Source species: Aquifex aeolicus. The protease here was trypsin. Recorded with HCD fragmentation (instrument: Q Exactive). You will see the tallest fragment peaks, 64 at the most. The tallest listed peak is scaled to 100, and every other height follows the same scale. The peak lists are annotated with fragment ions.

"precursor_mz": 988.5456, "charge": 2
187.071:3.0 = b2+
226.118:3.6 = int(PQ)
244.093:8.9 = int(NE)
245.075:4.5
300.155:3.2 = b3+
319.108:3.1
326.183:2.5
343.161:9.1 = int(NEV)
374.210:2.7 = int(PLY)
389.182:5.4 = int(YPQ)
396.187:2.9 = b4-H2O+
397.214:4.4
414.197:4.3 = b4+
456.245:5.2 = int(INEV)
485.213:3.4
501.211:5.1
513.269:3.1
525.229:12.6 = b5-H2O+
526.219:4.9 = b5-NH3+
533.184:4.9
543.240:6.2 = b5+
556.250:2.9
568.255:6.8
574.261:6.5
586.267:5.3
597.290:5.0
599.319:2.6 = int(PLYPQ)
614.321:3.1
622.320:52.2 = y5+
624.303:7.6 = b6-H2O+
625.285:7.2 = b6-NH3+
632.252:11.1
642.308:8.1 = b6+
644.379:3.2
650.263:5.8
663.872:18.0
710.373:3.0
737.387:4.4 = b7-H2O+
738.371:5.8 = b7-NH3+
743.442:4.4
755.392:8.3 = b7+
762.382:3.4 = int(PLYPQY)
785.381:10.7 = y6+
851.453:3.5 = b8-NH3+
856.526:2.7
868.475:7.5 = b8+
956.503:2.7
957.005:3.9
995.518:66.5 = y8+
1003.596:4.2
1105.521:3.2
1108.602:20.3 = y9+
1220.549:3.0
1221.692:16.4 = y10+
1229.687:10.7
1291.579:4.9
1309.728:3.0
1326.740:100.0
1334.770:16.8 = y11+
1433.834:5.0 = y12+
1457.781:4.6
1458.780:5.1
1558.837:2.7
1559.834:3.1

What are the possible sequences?
EGINEVILLPLYPQYSK 90%
Probably mixed in: VGGGM(+15.99)TMPPEFIVQEVLR, charge 2, m/z 988.50; its peaks: 650.263 (b7+); 743.442 (y6+); 856.526 (y7+); 1003.596 (y8+); 1229.687 (y10+); 1326.740 (y11+); 1457.781 (y12+); 1558.837 (y13+)